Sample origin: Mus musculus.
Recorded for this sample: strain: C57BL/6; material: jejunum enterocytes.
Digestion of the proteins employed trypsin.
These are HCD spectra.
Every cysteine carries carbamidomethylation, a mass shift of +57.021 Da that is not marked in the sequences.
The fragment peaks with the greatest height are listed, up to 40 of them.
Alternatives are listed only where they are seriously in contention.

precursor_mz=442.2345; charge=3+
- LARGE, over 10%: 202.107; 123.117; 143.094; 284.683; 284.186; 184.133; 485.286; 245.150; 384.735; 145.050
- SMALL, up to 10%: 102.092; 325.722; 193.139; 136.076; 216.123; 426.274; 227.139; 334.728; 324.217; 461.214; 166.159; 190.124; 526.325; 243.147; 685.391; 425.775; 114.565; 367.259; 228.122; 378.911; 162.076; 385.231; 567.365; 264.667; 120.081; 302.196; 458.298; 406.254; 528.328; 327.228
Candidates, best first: no confident match
Neutral mass: 1323.682 Da